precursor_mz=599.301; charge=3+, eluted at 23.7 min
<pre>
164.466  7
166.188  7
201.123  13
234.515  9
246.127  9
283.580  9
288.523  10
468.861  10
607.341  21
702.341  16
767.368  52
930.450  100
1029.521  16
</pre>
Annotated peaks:
a2	201.123
y6	607.341
y7	767.368
b8	930.450
b9	1029.521
Proposed peptide: VELRETSDVC[+57.0215]SSASKK (toss-up)
Neutral mass: 1794.881 Da

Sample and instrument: The biological material was derived from Salmo salar. Proteolysis was carried out with trypsin. Instrument used: Q Exactive.